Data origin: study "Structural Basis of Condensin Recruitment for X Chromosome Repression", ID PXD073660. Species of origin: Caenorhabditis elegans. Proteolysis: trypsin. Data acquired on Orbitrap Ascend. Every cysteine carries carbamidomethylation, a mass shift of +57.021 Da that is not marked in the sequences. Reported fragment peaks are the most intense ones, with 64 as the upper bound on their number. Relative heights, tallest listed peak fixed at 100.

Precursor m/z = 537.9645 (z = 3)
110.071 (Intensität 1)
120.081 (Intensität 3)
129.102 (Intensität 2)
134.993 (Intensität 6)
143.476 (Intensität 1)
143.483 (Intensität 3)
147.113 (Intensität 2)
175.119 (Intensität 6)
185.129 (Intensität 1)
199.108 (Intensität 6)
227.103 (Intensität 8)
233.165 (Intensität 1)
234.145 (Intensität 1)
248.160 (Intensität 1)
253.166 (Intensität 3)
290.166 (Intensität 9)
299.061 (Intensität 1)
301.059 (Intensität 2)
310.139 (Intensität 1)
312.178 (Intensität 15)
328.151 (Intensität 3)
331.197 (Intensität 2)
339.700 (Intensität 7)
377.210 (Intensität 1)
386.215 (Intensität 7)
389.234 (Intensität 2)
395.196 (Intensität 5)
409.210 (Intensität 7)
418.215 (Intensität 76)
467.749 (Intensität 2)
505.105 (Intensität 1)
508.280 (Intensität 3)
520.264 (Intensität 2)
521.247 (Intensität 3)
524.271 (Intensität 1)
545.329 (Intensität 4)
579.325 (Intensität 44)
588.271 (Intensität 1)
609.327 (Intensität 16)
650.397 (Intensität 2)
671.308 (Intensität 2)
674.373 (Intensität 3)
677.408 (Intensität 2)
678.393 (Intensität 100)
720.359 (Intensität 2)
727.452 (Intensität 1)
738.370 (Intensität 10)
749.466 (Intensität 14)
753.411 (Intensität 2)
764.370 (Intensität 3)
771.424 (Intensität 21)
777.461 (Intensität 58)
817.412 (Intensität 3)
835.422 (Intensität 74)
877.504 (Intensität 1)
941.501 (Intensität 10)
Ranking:
1) (+26)-IRPADVVPETIM(ox)TK (confidence 50%)
Measured neutral mass: 1610.872 Da
Peak identities:
110.071 (Intensität 1) none
120.081 (Intensität 3) none
129.102 (Intensität 2) y(1)-H2O
134.993 (Intensität 6) none
143.476 (Intensität 1) none
143.483 (Intensität 3) none
147.113 (Intensität 2) y(1)
175.119 (Intensität 6) none
185.129 (Intensität 1) none
199.108 (Intensität 6) int PE-CO
227.103 (Intensität 8) int PE
233.165 (Intensität 1) none
234.145 (Intensität 1) none
248.160 (Intensität 1) y(2)
253.166 (Intensität 3) none
290.166 (Intensität 9) b(5)^2+
299.061 (Intensität 1) none
301.059 (Intensität 2) none
310.139 (Intensität 1) int PET-H2O
312.178 (Intensität 15) none
328.151 (Intensität 3) int PET
331.197 (Intensität 2) y(3)-CH4SO
339.700 (Intensität 7) b(6)^2+
377.210 (Intensität 1) none
386.215 (Intensität 7) y(7)-CH4SO^2+
389.234 (Intensität 2) b(7)^2+
395.196 (Intensität 5) y(3)
409.210 (Intensität 7) y(7)-H2O^2+
418.215 (Intensität 76) y(7)^2+
467.749 (Intensität 2) y(8)^2+
505.105 (Intensität 1) none
508.280 (Intensität 3) y(4)
520.264 (Intensität 2) none
521.247 (Intensität 3) none
524.271 (Intensität 1) none
545.329 (Intensität 4) y(5)-CH4SO
579.325 (Intensität 44) b(5)
588.271 (Intensität 1) int PETIM(ox)
609.327 (Intensität 16) y(5)
650.397 (Intensität 2) a(6)
671.308 (Intensität 2) none
674.373 (Intensität 3) y(6)-CH4SO
677.408 (Intensität 2) none
678.393 (Intensität 100) b(6)
720.359 (Intensität 2) y(6)-H2O
727.452 (Intensität 1) none
738.370 (Intensität 10) y(6)
749.466 (Intensität 14) a(7)
753.411 (Intensität 2) none
764.370 (Intensität 3) none
771.424 (Intensität 21) y(7)-CH4SO
777.461 (Intensität 58) b(7)
817.412 (Intensität 3) y(7)-H2O
835.422 (Intensität 74) y(7)
877.504 (Intensität 1) none
941.501 (Intensität 10) none